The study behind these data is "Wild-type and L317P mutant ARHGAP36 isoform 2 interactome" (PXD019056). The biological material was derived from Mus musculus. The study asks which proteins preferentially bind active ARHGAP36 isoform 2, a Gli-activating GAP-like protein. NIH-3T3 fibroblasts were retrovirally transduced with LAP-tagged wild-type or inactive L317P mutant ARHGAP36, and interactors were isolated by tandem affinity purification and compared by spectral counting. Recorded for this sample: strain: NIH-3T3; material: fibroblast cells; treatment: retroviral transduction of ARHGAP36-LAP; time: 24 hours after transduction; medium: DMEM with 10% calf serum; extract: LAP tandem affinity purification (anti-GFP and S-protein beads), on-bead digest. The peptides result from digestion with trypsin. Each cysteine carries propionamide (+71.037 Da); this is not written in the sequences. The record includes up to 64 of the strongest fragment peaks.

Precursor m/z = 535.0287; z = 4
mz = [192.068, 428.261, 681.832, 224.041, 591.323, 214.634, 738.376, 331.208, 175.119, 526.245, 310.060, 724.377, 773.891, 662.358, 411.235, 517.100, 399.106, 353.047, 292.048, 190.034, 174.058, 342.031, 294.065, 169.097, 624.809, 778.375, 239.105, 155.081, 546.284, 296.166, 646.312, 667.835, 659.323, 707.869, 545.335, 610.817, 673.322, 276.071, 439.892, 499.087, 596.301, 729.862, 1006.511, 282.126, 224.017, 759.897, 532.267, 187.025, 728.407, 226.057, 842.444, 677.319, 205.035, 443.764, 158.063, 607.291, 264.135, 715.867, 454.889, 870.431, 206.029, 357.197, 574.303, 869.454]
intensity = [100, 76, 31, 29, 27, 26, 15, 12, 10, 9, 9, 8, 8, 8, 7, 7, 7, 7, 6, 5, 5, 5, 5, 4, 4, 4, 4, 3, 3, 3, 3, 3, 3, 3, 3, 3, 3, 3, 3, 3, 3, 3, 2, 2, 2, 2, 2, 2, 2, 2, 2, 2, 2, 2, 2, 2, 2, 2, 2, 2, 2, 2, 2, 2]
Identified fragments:
internal PG: 155.081
b2: 169.097
y1: 175.119
y4++: 214.634
b3-H2O: 282.126
y5++: 296.166
y3: 331.208
internal PMK: 357.197
y4-NH3: 411.235
y4: 428.261
b13+++: 454.889
b10++: 532.267
y5: 591.323
b11++: 596.301
b12++: 624.809
y6: 662.358
b13-NH3++: 673.322
b13++: 681.832
b14-NH3++: 729.862
b14++: 738.376
b15++: 773.891
b8: 869.454
b9: 1006.511
Putative peptide: APMKEVNVHGQGNLAYPGVR (0.99)
PTMs: none | Formula: C93H149N29O27S | Theoretical neutral mass: 2136.0898 Da | Explained intensity: 48% | Bond coverage: 12 of 19 | Specificity: one end was not made by the enzyme